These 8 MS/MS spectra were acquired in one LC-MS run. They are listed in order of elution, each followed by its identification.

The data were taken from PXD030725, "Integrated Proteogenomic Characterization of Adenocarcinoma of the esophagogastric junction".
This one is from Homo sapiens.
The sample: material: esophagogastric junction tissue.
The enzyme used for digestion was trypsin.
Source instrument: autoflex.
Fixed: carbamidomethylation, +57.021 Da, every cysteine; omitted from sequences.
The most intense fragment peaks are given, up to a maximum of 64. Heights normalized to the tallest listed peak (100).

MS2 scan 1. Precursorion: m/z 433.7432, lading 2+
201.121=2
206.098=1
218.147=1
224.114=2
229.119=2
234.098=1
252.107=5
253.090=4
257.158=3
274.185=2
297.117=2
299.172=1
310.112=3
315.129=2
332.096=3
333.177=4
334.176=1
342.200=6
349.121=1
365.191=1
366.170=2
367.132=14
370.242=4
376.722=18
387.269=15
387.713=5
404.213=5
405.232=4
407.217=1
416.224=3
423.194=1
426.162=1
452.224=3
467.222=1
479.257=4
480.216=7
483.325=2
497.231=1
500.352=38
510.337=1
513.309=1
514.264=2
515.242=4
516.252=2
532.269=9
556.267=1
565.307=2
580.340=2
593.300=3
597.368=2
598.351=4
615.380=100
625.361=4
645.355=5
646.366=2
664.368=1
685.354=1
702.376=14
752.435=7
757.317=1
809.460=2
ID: GGHDILVR - 99%
Modifications: none; Calculated mass: 865.4770 Da; Measured neutral mass: 865.472 Da
Labelled peaks:
201.121=2 none
206.098=1 none
218.147=1 none
224.114=2 a3
229.119=2 none
234.098=1 b3-H2O
252.107=5 b3
253.090=4 internal HD
257.158=3 y2-NH3
274.185=2 y2
297.117=2 none
299.172=1 none
310.112=3 internal GHD
315.129=2 none
332.096=3 none
333.177=4 none
334.176=1 none
342.200=6 internal DIL
349.121=1 b4-H2O
365.191=1 none
366.170=2 none
367.132=14 b4
370.242=4 y3-NH3
376.722=18 y6^2+
387.269=15 y3
387.713=5 none
404.213=5 none
405.232=4 y7^2+
407.217=1 none
416.224=3 none
423.194=1 internal GHDI
426.162=1 none
452.224=3 a5
467.222=1 none
479.257=4 internal HDIL
480.216=7 b5
483.325=2 y4-NH3
497.231=1 none
500.352=38 y4
510.337=1 none
513.309=1 none
514.264=2 none
515.242=4 none
516.252=2 none
532.269=9 none
556.267=1 none
565.307=2 a6
580.340=2 none
593.300=3 b6
597.368=2 y5-H2O
598.351=4 y5-NH3
615.380=100 y5
625.361=4 none
645.355=5 none
646.366=2 none
664.368=1 none
685.354=1 none
702.376=14 none
752.435=7 y6
757.317=1 none
809.460=2 y7
Looks chimeric with: YGIQADAK (2+, m/z 433.22): 218.147 (y2); 333.177 (y3); 334.176 (b3); 404.213 (y4); 532.269 (y5); 645.355 (y6); 702.376 (y7)

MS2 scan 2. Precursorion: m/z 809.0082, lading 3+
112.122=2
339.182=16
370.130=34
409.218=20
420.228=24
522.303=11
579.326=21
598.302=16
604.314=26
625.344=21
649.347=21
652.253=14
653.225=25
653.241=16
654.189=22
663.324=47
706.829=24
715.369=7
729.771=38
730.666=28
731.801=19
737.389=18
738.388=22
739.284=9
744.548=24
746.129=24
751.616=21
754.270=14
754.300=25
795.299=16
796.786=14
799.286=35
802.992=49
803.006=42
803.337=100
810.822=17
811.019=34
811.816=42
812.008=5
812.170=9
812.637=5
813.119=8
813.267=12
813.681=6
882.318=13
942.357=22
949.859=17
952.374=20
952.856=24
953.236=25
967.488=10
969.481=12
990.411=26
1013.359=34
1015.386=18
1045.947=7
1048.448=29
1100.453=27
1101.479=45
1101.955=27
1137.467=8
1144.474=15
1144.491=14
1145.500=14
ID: HSLALGSATEDKDSMETDDCSR - 90%
Modifications: only the fixed ones; Calculated mass: 2424.0169 Da; Measured neutral mass: 2424.003 Da
Labelled peaks:
112.122=2 none
339.182=16 none
370.130=34 none
409.218=20 b4
420.228=24 none
522.303=11 b5
579.326=21 b6
598.302=16 none
604.314=26 none
625.344=21 none
649.347=21 none
652.253=14 none
653.225=25 none
653.241=16 none
654.189=22 none
663.324=47 b13^2+
706.829=24 b14^2+
715.369=7 none
729.771=38 y12^2+
730.666=28 none
731.801=19 none
737.389=18 b8
738.388=22 none
739.284=9 none
744.548=24 none
746.129=24 none
751.616=21 none
754.270=14 none
754.300=25 none
795.299=16 none
796.786=14 none
799.286=35 none
802.992=49 none
803.006=42 parent-H2O^3+
803.337=100 parent-NH3^3+
810.822=17 none
811.019=34 none
811.816=42 none
812.008=5 none
812.170=9 none
812.637=5 none
813.119=8 none
813.267=12 none
813.681=6 none
882.318=13 y7
942.357=22 none
949.859=17 none
952.374=20 y17^2+
952.856=24 none
953.236=25 none
967.488=10 b10
969.481=12 none
990.411=26 none
1013.359=34 y8
1015.386=18 none
1045.947=7 none
1048.448=29 none
1100.453=27 none
1101.479=45 none
1101.955=27 none
1137.467=8 none
1144.474=15 none
1144.491=14 y21^2+
1145.500=14 none

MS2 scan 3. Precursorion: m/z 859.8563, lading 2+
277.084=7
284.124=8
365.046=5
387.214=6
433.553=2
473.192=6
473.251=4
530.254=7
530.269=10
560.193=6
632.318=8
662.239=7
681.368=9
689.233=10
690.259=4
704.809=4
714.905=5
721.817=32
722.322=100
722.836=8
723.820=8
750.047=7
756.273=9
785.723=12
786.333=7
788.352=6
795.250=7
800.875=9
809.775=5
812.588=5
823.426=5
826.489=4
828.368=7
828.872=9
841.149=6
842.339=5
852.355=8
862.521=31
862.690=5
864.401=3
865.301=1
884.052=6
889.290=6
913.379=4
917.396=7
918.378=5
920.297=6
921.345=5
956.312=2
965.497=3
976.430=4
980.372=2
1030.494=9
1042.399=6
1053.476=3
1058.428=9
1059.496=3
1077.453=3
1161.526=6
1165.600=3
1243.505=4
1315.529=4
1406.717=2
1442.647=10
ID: M[+15.9949]EPGEELEEEGSPGGR - 99%
Modifications: oxidation on M1; Calculated mass: 1717.7101 Da; Measured neutral mass: 1717.698 Da
Labelled peaks:
277.084=7 b2
284.124=8 internal EPG
365.046=5 none
387.214=6 none
433.553=2 none
473.192=6 none
473.251=4 y5
530.254=7 none
530.269=10 y6
560.193=6 b5
632.318=8 none
662.239=7 none
681.368=9 none
689.233=10 b6
690.259=4 none
704.809=4 none
714.905=5 none
721.817=32 y14^2+
722.322=100 none
722.836=8 none
723.820=8 none
750.047=7 none
756.273=9 none
785.723=12 none
786.333=7 y15^2+
788.352=6 y8
795.250=7 none
800.875=9 none
809.775=5 none
812.588=5 none
823.426=5 none
826.489=4 none
828.368=7 none
828.872=9 none
841.149=6 none
842.339=5 none
852.355=8 none
862.521=31 none
862.690=5 none
864.401=3 none
865.301=1 none
884.052=6 none
889.290=6 none
913.379=4 none
917.396=7 y9
918.378=5 none
920.297=6 none
921.345=5 none
956.312=2 none
965.497=3 none
976.430=4 none
980.372=2 none
1030.494=9 y10
1042.399=6 b9-H2O
1053.476=3 none
1058.428=9 none
1059.496=3 none
1077.453=3 none
1161.526=6 none
1165.600=3 none
1243.505=4 none
1315.529=4 none
1406.717=2 none
1442.647=10 y14

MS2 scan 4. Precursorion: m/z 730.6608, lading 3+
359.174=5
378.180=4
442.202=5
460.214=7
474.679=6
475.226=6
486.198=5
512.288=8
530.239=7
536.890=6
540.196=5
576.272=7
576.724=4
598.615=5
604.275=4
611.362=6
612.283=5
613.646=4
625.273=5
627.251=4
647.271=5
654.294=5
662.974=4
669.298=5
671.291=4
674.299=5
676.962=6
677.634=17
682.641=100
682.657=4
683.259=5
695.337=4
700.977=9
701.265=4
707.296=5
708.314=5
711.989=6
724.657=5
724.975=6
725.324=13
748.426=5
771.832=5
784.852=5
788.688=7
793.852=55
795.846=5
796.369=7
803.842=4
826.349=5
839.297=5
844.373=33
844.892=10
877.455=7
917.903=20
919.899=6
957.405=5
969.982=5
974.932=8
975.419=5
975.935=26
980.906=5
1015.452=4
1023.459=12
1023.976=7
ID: GSPNFTPGEHCEEHVAFFK - 99%
Modifications: only the fixed ones; Calculated mass: 2188.9636 Da; Measured neutral mass: 2188.961 Da
Labelled peaks:
359.174=5 internal PNF
378.180=4 none
442.202=5 none
460.214=7 none
474.679=6 none
475.226=6 none
486.198=5 b5-NH3
512.288=8 y4
530.239=7 none
536.890=6 none
540.196=5 none
576.272=7 a6
576.724=4 none
598.615=5 none
604.275=4 b6
611.362=6 y5
612.283=5 none
613.646=4 none
625.273=5 none
627.251=4 none
647.271=5 none
654.294=5 none
662.974=4 none
669.298=5 none
671.291=4 none
674.299=5 none
676.962=6 none
677.634=17 none
682.641=100 y17^3+
682.657=4 none
683.259=5 none
695.337=4 none
700.977=9 none
701.265=4 none
707.296=5 none
708.314=5 y11-NH3^2+
711.989=6 none
724.657=5 parent-H2O^3+
724.975=6 parent-NH3^3+
725.324=13 none
748.426=5 y6
771.832=5 none
784.852=5 y13-H2O^2+
788.688=7 none
793.852=55 y13^2+
795.846=5 none
796.369=7 none
803.842=4 none
826.349=5 none
839.297=5 none
844.373=33 y14^2+
844.892=10 none
877.455=7 y7
917.903=20 y15^2+
919.899=6 none
957.405=5 none
969.982=5 none
974.932=8 y16^2+
975.419=5 none
975.935=26 none
980.906=5 none
1015.452=4 none
1023.459=12 y17^2+
1023.976=7 none

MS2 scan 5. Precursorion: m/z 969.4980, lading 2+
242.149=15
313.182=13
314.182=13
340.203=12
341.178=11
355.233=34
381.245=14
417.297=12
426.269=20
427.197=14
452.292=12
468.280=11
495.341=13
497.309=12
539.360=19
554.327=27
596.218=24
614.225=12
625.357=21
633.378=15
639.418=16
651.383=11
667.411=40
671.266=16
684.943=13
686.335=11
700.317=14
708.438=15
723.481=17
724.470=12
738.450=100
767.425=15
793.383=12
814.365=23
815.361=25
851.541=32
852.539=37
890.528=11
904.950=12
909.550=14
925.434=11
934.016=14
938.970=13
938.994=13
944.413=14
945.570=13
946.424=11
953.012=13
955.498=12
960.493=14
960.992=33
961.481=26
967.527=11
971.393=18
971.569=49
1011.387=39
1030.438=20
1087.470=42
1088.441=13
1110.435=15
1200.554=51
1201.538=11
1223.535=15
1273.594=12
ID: LQLALQALGSEEETNHGK - 99%
Modifications: none; Calculated mass: 1936.9854 Da; Measured neutral mass: 1936.981 Da
Labelled peaks:
242.149=15 b2
313.182=13 none
314.182=13 none
340.203=12 none
341.178=11 none
355.233=34 b3
381.245=14 none
417.297=12 none
426.269=20 b4
427.197=14 none
452.292=12 none
468.280=11 none
495.341=13 none
497.309=12 none
539.360=19 b5
554.327=27 none
596.218=24 none
614.225=12 none
625.357=21 none
633.378=15 none
639.418=16 a6
651.383=11 none
667.411=40 b6
671.266=16 none
684.943=13 none
686.335=11 none
700.317=14 y13^2+
708.438=15 none
723.481=17 none
724.470=12 none
738.450=100 b7
767.425=15 none
793.383=12 none
814.365=23 y7
815.361=25 none
851.541=32 b8
852.539=37 none
890.528=11 b9-H2O
904.950=12 none
909.550=14 none
925.434=11 none
934.016=14 none
938.970=13 none
938.994=13 none
944.413=14 none
945.570=13 none
946.424=11 none
953.012=13 none
955.498=12 none
960.493=14 parent-H2O^2+
960.992=33 parent-NH3^2+
961.481=26 none
967.527=11 none
971.393=18 none
971.569=49 none
1011.387=39 none
1030.438=20 y9
1087.470=42 y10
1088.441=13 none
1110.435=15 none
1200.554=51 y11
1201.538=11 none
1223.535=15 none
1273.594=12 none

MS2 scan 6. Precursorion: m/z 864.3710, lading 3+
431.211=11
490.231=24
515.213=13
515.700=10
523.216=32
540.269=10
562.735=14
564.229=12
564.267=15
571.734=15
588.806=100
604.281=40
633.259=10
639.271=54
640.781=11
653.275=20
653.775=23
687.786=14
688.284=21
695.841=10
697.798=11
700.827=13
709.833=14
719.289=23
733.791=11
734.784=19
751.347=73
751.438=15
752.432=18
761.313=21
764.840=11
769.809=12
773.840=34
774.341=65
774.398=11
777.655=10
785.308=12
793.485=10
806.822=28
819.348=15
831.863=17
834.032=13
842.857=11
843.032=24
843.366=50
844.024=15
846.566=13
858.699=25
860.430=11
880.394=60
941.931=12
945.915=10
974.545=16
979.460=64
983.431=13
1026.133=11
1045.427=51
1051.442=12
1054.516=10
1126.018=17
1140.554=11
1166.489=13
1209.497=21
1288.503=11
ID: M[+15.9949]ITEHTSNDPYCFVEFYEHR - 90%
Modifications: oxidation on M1; Calculated mass: 2590.0893 Da; Measured neutral mass: 2590.091 Da
Labelled peaks:
431.211=11 none
490.231=24 y7^2+
515.213=13 none
515.700=10 none
523.216=32 b9^2+
540.269=10 none
562.735=14 b10-H2O^2+
564.229=12 none
564.267=15 none
571.734=15 b10^2+
588.806=100 none
604.281=40 y4
633.259=10 none
639.271=54 none
640.781=11 none
653.275=20 b11^2+
653.775=23 b11^2+ 13C
687.786=14 none
688.284=21 none
695.841=10 none
697.798=11 none
700.827=13 none
709.833=14 none
719.289=23 none
733.791=11 none
734.784=19 none
751.347=73 y5
751.438=15 none
752.432=18 none
761.313=21 none
764.840=11 y11-H2O^2+
769.809=12 none
773.840=34 y11^2+
774.341=65 none
774.398=11 none
777.655=10 none
785.308=12 none
793.485=10 none
806.822=28 b13^2+
819.348=15 none
831.863=17 none
834.032=13 none
842.857=11 none
843.032=24 parent-CH4SO^3+
843.366=50 parent-CH4SO^3+ 13C
844.024=15 none
846.566=13 none
858.699=25 parent-NH3^3+
860.430=11 none
880.394=60 y6
941.931=12 none
945.915=10 none
974.545=16 none
979.460=64 y7
983.431=13 none
1026.133=11 none
1045.427=51 b9
1051.442=12 none
1054.516=10 none
1126.018=17 none
1140.554=11 none
1166.489=13 none
1209.497=21 none
1288.503=11 b11-NH3

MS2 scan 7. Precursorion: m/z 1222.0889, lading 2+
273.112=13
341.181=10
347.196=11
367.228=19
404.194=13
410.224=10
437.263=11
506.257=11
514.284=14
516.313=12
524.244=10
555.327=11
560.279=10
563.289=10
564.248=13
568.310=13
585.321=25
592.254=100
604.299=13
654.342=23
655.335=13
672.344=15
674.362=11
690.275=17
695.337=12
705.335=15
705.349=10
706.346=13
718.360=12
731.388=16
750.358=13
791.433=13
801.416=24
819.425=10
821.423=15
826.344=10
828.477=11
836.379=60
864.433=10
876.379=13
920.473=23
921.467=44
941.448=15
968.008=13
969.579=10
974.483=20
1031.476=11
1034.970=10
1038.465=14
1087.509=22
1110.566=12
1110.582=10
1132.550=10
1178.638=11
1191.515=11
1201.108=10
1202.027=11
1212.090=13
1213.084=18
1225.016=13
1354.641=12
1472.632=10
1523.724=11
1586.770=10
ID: AVTLEASFTPDSQFIMIGSEDGK - 90%
Modifications: none; Calculated mass: 2442.1625 Da; Measured neutral mass: 2442.163 Da
Labelled peaks:
273.112=13 none
341.181=10 none
347.196=11 none
367.228=19 b4-H2O
404.194=13 none
410.224=10 none
437.263=11 none
506.257=11 none
514.284=14 b5
516.313=12 none
524.244=10 none
555.327=11 none
560.279=10 none
563.289=10 none
564.248=13 none
568.310=13 none
585.321=25 b6
592.254=100 y6
604.299=13 y11-NH3^2+
654.342=23 b7-H2O
655.335=13 none
672.344=15 b7
674.362=11 none
690.275=17 none
695.337=12 none
705.335=15 y7
705.349=10 none
706.346=13 none
718.360=12 none
731.388=16 none
750.358=13 none
791.433=13 none
801.416=24 b8-H2O
819.425=10 b8
821.423=15 none
826.344=10 none
828.477=11 none
836.379=60 y8
864.433=10 none
876.379=13 none
920.473=23 b9
921.467=44 none
941.448=15 none
968.008=13 none
969.579=10 none
974.483=20 none
1031.476=11 none
1034.970=10 none
1038.465=14 none
1087.509=22 none
1110.566=12 none
1110.582=10 none
1132.550=10 b11
1178.638=11 none
1191.515=11 none
1201.108=10 none
1202.027=11 none
1212.090=13 none
1213.084=18 parent-H2O^2+
1225.016=13 none
1354.641=12 none
1472.632=10 none
1523.724=11 y14
1586.770=10 none

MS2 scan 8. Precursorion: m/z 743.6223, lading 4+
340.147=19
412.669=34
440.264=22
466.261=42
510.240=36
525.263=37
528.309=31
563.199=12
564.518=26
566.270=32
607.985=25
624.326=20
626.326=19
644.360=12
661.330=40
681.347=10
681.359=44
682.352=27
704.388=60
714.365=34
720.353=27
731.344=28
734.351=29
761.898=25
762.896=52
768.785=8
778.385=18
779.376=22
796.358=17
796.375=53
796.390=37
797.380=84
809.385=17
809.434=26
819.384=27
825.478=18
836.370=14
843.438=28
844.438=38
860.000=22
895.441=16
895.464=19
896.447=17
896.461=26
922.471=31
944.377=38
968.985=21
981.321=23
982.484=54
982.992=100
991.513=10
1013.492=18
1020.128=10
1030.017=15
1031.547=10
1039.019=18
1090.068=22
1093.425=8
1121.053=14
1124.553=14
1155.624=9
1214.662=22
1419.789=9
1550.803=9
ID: MHAGLIDAIKPFLDYYDLVDGVSYQK - 99%
Modifications: none; Calculated mass: 2970.4837 Da; Measured neutral mass: 2970.460 Da
Labelled peaks:
340.147=19 b3
412.669=34 none
440.264=22 none
466.261=42 none
510.240=36 b5
525.263=37 y4
528.309=31 none
563.199=12 none
564.518=26 none
566.270=32 none
607.985=25 none
624.326=20 y5
626.326=19 none
644.360=12 none
661.330=40 none
681.347=10 none
681.359=44 y6
682.352=27 none
704.388=60 b13^2+
714.365=34 none
720.353=27 b7-H2O
731.344=28 none
734.351=29 none
761.898=25 b14^2+
762.896=52 none
768.785=8 none
778.385=18 y7-H2O
779.376=22 none
796.358=17 none
796.375=53 none
796.390=37 y7
797.380=84 none
809.385=17 b8
809.434=26 none
819.384=27 none
825.478=18 none
836.370=14 none
843.438=28 b15^2+
844.438=38 none
860.000=22 none
895.441=16 y8
895.464=19 none
896.447=17 y8 13C
896.461=26 none
922.471=31 b9
944.377=38 none
968.985=21 none
981.321=23 none
982.484=54 b17^2+
982.992=100 b17^2+ 13C
991.513=10 y9-NH3
1013.492=18 none
1020.128=10 none
1030.017=15 b18-H2O^2+
1031.547=10 none
1039.019=18 b18^2+
1090.068=22 none
1093.425=8 none
1121.053=14 none
1124.553=14 none
1155.624=9 none
1214.662=22 none
1419.789=9 none
1550.803=9 none